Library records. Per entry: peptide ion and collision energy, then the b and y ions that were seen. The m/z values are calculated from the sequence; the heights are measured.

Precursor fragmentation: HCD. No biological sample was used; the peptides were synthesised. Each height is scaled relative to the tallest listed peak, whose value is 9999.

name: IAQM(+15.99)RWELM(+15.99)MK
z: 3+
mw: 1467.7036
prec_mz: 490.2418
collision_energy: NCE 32
Mz: [147.113, 185.128, 278.153, 313.187, 425.189, 466.226, 505.252, 538.273, 642.799, 661.806, 667.315, 678.317, 853.395, 931.445]
y: [3288, 3191, 1279, 869, 534, 246, 243, 652, 4902, 255, 153, 9999, 106, 355]
assignment: ["y(1)", "b(2)", "y(2)", "b(3)", "y(3)", "b(7)(2+)", "y(7)(2+)", "y(4)", "y(9)(2+)", "b(10)(2+)", "y(5)", "y(10)(2+)", "y(6)", "b(7)"]

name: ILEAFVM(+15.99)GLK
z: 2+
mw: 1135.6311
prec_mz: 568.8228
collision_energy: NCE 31
Mz: [147.113, 227.175, 260.197, 317.218, 356.218, 427.255, 464.254, 563.322, 710.391, 781.428, 910.470, 1023.554]
y: [667, 5317, 291, 928, 755, 306, 1608, 1260, 2368, 4648, 9999, 2729]
assignment: ["y(1)", "b(2)", "y(2)", "y(3)", "b(3)", "b(4)", "y(4)", "y(5)", "y(6)", "y(7)", "y(8)", "y(9)"]

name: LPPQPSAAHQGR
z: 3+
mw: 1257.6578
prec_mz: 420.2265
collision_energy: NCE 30
Mz: [175.119, 211.144, 232.140, 249.133, 284.651, 320.170, 360.199, 363.686, 412.212, 436.255, 476.241, 497.258, 524.768, 568.295, 573.294, 639.332, 726.364, 823.417, 951.476]
y: [261, 1111, 453, 723, 186, 169, 1187, 448, 4489, 729, 180, 944, 1680, 599, 1153, 470, 875, 9999, 170]
assignment: ["y(1)", "b(2)", "y(2)", "y(4)(2+)", "y(5)(2+)", "y(6)(2+)", "y(3)", "y(7)(2+)", "y(8)(2+)", "b(4)", "y(9)(2+)", "y(4)", "y(10)(2+)", "y(5)", "y(11)(2+)", "y(6)", "y(7)", "y(8)", "y(9)"]

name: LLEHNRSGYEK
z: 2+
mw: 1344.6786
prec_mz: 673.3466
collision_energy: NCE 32
Mz: [147.113, 227.175, 276.155, 495.741, 496.240, 535.773, 560.263, 583.272, 600.294, 616.805, 739.373, 763.421, 850.453, 853.416, 990.475, 1070.538, 1119.518, 1199.580]
y: [5331, 6679, 2380, 8798, 7016, 2729, 9999, 1837, 6850, 8256, 1461, 1321, 1075, 6083, 5400, 2337, 6884, 4287]
assignment: ["y(1)", "b(2)", "y(2)", "y(8)(2+)", "y(4)", "b(9)(2+)", "y(9)(2+)", "y(5)", "b(10)(2+)", "y(10)(2+)", "y(6)", "b(6)", "b(7)", "y(7)", "y(8)", "b(9)", "y(9)", "b(10)"]

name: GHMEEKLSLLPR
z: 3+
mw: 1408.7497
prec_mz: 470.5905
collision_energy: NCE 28
Mz: [175.119, 195.088, 249.674, 272.172, 293.190, 326.128, 349.732, 356.658, 385.256, 413.200, 413.779, 455.171, 456.716, 478.300, 498.340, 513.258, 542.822, 569.800, 584.213, 585.372, 608.342, 698.456, 712.308, 825.392, 826.551, 912.424, 955.594, 1025.508]
y: [377, 5327, 58, 1686, 145, 1299, 369, 313, 2351, 1853, 504, 1273, 715, 737, 3017, 295, 734, 136, 2142, 9999, 5649, 2676, 1534, 269, 281, 59, 278, 34]
assignment: ["y(1)", "b(2)", "y(4)(2+)", "y(2)", "y(5)(2+)", "b(3)", "y(6)(2+)", "b(6)(2+)", "y(3)", "b(7)(2+)", "y(7)(2+)", "b(4)", "b(8)(2+)", "y(8)(2+)", "y(4)", "b(9)(2+)", "y(9)(2+)", "b(10)(2+)", "b(5)", "y(5)", "y(10)(2+)", "y(6)", "b(6)", "b(7)", "y(7)", "b(8)", "y(8)", "b(9)"]

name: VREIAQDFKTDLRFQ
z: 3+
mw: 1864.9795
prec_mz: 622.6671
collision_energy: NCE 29
Mz: [147.076, 256.177, 285.174, 294.145, 349.203, 385.219, 390.206, 406.717, 450.246, 454.253, 480.251, 498.303, 527.788, 544.298, 563.330, 569.341, 585.301, 594.822, 649.330, 652.336, 678.357, 684.849, 697.399, 741.391, 779.405, 786.928, 805.912, 812.426, 860.462, 907.500, 959.495, 1054.568, 1087.589, 1169.595]
y: [542, 245, 104, 410, 310, 242, 189, 795, 466, 2066, 66, 831, 5693, 200, 4592, 1161, 298, 1139, 134, 2197, 2395, 195, 1139, 181, 8261, 196, 496, 9999, 166, 1544, 3383, 293, 277, 209]
assignment: ["y(1)", "b(2)", "b(5)(2+)", "y(2)", "b(6)(2+)", "b(3)", "y(6)(2+)", "b(7)(2+)", "y(3)", "y(7)(2+)", "b(8)(2+)", "b(4)", "y(8)(2+)", "b(9)(2+)", "y(4)", "b(5)", "y(9)(2+)", "b(10)(2+)", "y(10)(2+)", "b(11)(2+)", "y(5)", "y(11)(2+)", "b(6)", "y(12)(2+)", "y(6)", "b(13)(2+)", "y(13)(2+)", "b(7)", "b(14)(2+)", "y(7)", "b(8)", "y(8)", "b(9)", "y(9)"]